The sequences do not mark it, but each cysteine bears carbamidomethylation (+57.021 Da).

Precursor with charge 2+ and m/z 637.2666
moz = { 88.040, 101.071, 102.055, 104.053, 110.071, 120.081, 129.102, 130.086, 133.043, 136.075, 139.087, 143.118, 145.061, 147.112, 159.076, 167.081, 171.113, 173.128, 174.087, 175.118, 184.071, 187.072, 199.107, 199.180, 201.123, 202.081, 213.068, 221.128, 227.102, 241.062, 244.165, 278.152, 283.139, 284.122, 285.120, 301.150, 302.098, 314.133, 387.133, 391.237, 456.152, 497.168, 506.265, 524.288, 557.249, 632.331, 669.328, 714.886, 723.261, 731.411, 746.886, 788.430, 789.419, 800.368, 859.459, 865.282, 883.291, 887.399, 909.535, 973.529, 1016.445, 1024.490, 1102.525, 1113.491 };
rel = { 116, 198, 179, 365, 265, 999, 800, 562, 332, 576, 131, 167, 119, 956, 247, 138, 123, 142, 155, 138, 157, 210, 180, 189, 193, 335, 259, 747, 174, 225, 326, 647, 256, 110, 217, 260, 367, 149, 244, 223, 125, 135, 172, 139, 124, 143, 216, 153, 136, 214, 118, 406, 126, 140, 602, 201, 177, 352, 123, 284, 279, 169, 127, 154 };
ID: CPESMYDIMK (high)
Elemental formula: C53H84N12O18S3
Cleavages seen: 9 of 9
Explained peaks:
immonium D 88.040
immonium E 102.055
immonium M 104.053
y1-H2O 129.102
y1-NH3 130.086
a1 133.043
immonium Y 136.075
y1 147.112
y2 278.152
int PES 314.133
b3 387.133
y3 391.237
b4-H2O 456.152
int SMYD 497.168
y4 506.265
y9^2 557.249
y5 669.328
int PESMYD 723.261
y6 800.368
b7-H2O 865.282
b7 883.291
y7 887.399
y8 1016.445
y9 1113.491

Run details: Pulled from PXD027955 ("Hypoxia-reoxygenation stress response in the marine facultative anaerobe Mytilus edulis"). The material is from Mytilus edulis. The sample: material: digestive gland mitochondria; extract: phosphoprotein enrichment; treatment: normoxic control. enzyme=trypsin. Measurements were performed with Q Exactive as the instrument.